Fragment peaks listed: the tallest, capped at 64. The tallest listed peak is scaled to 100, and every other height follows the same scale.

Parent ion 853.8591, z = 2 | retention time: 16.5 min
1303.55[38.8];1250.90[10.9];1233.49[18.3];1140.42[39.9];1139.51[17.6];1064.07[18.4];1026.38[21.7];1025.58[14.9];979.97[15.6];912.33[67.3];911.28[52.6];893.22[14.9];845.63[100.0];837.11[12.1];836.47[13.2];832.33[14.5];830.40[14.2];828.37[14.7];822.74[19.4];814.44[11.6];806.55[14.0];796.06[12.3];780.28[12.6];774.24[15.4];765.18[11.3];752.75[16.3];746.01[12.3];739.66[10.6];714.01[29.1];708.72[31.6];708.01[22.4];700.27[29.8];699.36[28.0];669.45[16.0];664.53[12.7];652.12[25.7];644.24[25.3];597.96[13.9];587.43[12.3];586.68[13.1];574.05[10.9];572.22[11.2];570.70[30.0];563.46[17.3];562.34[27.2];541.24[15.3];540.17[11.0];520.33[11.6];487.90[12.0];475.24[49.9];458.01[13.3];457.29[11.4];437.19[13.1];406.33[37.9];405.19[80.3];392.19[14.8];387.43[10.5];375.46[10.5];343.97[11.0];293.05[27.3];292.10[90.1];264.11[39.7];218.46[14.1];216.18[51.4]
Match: C[+57.0215]MLYNNPDHSPC[+57.0215]AK [99%]
Mods: carbamidomethylation on C1 and carbamidomethylation on C12
Mass error: +1.5 ppm
Matched intensity: 33%
Backbone bonds with an ion: 9 of 13
Protein: NADH dehydrogenase [ubiquinone] 1 beta subcomplex subunit 10 (ndub-10, Q93831)
Position in protein: 117-130
Species: Caenorhabditis elegans
Precursor neutral mass: 1705.704 Da
Residues the ladder does not order: C1-M2, P11-K14
Fragment annotation: 264.11 a2, 292.10 b2, 405.19 b3, 457.29 y4-H2O, 475.24 y4, 540.17 a4, 562.34 y5, 570.70 y10^2, 699.36 y6, 708.72 y12^2, 814.44 y7, 911.28 y8, 1025.58 y9, 1139.51 y10

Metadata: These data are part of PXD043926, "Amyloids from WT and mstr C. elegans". Source species: Caenorhabditis elegans. Young adult worms homogenized in NP-40 lysis buffer, Benzonase-treated; insoluble pellet washed, amyloids recovered in water washes and salted out with 200 mM NaCl; trypsin and chymotrypsin digestion; Orbitrap Fusion Lumos LC-MS/MS. Protease for the digest: trypsin. The fragmentation method was HCD, and the measurements were made on Orbitrap Fusion Lumos. Low-resolution MS/MS; allow 0.5 m/z on fragment masses.